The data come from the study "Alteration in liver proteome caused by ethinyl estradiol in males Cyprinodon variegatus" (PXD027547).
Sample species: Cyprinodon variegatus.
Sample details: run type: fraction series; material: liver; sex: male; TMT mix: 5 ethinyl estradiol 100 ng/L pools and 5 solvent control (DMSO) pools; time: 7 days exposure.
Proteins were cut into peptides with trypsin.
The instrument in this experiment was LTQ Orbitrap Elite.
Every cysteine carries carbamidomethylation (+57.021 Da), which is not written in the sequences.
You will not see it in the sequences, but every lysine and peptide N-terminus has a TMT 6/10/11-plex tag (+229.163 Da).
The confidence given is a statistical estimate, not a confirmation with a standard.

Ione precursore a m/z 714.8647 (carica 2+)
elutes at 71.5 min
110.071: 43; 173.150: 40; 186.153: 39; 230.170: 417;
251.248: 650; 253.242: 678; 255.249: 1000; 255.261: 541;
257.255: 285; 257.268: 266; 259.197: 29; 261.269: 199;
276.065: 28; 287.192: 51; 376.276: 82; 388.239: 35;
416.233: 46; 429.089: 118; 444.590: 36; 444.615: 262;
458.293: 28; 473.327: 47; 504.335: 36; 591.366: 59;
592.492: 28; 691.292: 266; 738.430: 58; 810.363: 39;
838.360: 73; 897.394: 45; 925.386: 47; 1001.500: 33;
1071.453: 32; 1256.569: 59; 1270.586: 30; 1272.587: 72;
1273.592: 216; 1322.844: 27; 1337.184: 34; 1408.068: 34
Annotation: 376.276 y1 +K | 504.335 y2 +Q | 591.366 y3 +S | 738.430 y4 +F | 287.192 b1 +G | 416.233 b2 +E | 691.292 b4 +CD | 838.360 b5 +F | 925.386 b6 +S | 259.197 a1 | 388.239 a2 | 810.363 a5 | 897.394 a6 | 230.170 tag ion
Top hit: GECDFSQK, 90%
Modifications: only the fixed ones | Monoisotopic mass: 1427.7121 Da | Intensity explained: 21% | Bonds covered: 6 of 7 | Neutral mass: 1427.715 Da | Stretches of unproven order: C3-D4